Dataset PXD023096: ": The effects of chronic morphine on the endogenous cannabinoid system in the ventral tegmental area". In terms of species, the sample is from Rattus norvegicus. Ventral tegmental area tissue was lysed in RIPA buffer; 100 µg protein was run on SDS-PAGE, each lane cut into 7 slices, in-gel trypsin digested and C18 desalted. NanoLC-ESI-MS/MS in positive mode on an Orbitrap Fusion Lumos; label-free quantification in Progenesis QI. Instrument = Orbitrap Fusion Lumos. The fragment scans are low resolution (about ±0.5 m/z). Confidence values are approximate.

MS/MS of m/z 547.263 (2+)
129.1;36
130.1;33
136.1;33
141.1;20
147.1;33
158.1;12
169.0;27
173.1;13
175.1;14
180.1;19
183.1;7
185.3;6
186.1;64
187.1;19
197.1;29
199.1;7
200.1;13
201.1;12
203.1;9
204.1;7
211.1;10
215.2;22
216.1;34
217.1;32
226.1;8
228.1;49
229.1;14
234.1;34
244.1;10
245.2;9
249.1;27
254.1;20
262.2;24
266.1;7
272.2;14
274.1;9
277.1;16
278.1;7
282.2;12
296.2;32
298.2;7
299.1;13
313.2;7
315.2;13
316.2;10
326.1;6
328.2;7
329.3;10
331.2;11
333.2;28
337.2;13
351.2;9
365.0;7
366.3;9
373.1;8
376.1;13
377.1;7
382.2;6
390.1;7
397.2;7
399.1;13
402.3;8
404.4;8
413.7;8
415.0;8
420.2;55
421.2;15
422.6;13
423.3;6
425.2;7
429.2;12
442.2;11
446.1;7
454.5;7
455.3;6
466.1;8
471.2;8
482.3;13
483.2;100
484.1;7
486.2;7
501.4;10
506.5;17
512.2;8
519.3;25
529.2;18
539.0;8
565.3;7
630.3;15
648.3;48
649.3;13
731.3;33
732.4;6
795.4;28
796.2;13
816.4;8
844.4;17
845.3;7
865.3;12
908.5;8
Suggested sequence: ANLM(+15.99)EVSADK (confidence 99%)
Modified residues: oxidation on M4 | Chemical formula: C44H76N12O18S | Explained intensity: 31% | Organism: Rattus norvegicus | Order not fixed by the main ion series: A1-N2
Peak annotations: 147.1: y1, 262.2: y2, 333.2: y3, 420.2: y4, 519.3: y5, 648.3: y6, 795.4: y7, 908.5: y8, 186.1: b2, 299.1: b3, 129.1: y1-H2O, 244.1: y2-H2O, 315.2: y3-H2O, 630.3: y6-H2O, 169.0: b2-NH3, 282.2: b3-NH3, 429.2: b4-NH3, 158.1: a2, 421.2: y4 isotope, 649.3: y6 isotope, 796.2: y7 isotope